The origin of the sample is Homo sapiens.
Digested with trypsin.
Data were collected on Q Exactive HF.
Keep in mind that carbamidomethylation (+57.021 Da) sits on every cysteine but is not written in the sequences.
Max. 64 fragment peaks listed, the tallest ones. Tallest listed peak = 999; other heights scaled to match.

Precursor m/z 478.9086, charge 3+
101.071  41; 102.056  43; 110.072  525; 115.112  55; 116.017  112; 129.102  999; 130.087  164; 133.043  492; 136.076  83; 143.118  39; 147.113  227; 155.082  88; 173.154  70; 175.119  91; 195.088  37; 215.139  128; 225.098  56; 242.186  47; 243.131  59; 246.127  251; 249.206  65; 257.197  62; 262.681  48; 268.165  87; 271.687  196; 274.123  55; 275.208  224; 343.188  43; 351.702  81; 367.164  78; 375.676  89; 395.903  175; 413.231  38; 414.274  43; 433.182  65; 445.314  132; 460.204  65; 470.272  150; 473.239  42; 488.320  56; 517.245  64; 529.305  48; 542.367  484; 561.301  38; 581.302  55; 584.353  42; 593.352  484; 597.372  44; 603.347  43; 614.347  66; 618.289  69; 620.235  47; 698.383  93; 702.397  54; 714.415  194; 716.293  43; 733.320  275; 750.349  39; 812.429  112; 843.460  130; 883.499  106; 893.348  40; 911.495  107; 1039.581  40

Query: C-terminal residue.
K (lysine).

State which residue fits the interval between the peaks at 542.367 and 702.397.
Subtraction gives 160.030, which matches the residue mass of cysteine (C) with carbamidomethylation (160.031).

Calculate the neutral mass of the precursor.
It comes to 1433.704 Da, via (m/z − 1.00728) × 3.

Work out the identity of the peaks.
- 147.11: y1
- 275.21: y2
- 445.31: y4
- 542.37: y5
- 271.69: y5++
- 702.40: y6
- 351.70: y6++
- 581.30: y10++
- 274.12: b2
- 517.25: b4
- 618.29: b5
- 733.32: b6
- 367.16: b6++
- 893.35: b7
- 129.10: y1-H2O
- 130.09: y1-NH3
- 257.20: y2-H2O
- 343.19: y6-NH3++
- 716.29: b6-NH3
- 133.04: a1
- 246.13: a2
- 268.17: int(PGI)
- 460.20: int(KDTD)

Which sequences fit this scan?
{"CLKDTDCPGIKK": "high"}

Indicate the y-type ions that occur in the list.
y1, y2, y4, y5, y6 and y10.

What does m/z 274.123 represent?
The peak at m/z 274.123 is b2: the first 2 residues (CL), charge 1+.

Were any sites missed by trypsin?
2, after K3 and K11.

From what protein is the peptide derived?
Elafin (PI3, P19957), residues 92 to 103.